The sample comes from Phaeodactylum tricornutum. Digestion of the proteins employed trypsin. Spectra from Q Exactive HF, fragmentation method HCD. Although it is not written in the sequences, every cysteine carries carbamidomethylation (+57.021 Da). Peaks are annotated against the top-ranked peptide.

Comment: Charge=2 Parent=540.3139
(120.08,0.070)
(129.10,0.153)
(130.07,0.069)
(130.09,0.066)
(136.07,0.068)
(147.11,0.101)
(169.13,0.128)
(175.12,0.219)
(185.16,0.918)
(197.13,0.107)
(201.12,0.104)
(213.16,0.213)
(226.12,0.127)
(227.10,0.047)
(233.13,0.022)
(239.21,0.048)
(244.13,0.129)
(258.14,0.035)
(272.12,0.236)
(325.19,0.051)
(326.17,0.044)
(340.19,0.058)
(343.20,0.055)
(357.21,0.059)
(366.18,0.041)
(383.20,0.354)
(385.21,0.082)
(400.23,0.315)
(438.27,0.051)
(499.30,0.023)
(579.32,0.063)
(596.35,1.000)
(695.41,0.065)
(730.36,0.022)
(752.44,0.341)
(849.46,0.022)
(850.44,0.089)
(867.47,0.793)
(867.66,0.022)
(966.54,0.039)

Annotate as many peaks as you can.
  175.12 y1 +R
  400.23 y3 +PQ
  499.30 y4 +V
  596.35 y5 +P
  695.41 y6 +V
  752.44 y7 +G
  867.47 y8 +N[Deamidated]
  966.54 y9 +V
  213.16 b2 +LV
  385.21 b4 +N[Deamidated]G
  383.20 y3-NH3
  579.32 y5-NH3
  850.44 y8-NH3
  185.16 a2
  357.21 a4
  169.13 int(VP-CO)
  197.13 int(VP)
  226.12 int(PQ)
  272.12 int(VN[Deamidated]G)
  325.19 int(VPQ)

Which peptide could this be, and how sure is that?
LVN[Deamidated]GVPVPQR (confident, 99%)

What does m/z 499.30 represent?
Ion: y4. m/z: 499.30. Corresponds to the last 4 residues (VPQR), charge 1+.

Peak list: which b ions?
b2 and b4.